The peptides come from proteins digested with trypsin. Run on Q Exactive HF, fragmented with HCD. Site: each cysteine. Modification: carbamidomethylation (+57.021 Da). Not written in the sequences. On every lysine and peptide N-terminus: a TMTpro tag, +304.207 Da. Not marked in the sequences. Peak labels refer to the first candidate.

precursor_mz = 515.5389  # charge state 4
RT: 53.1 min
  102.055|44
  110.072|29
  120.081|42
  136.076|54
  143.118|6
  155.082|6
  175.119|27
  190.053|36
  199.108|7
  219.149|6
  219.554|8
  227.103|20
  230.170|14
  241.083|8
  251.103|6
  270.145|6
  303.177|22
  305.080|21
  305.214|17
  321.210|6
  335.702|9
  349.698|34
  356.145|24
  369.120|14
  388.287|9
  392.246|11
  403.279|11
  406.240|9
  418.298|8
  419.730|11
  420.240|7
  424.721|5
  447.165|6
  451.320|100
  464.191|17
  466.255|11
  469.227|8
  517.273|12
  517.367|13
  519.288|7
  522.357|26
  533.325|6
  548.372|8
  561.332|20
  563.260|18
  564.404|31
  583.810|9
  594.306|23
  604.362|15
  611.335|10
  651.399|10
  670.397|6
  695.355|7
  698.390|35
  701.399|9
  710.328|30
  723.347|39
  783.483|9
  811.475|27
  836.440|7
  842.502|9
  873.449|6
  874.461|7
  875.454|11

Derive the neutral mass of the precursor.
2058.126 Da, which is the difference m/z − 1.00728 multiplied by 4.

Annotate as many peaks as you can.
y1 451.320
y2 522.357
y3 651.399
b3 561.332
b4 698.390
b4++ 349.698
b5 811.475
b5++ 406.240
b7++ 519.288
b8++ 583.810
a4 670.397
a5 783.483
int(PEE) 356.145
int(IPEE) 469.227
immonium E 102.055
immonium H 110.072
cleaved tag 305.214

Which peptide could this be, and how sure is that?
AGQHIPEELEEAK [99%]

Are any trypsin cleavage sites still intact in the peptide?
Missed sites: 0.

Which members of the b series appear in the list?
b3, b4, b5, b7 and b8.

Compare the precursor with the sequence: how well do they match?
Calc. m/z 515.5383, error +1.1 ppm.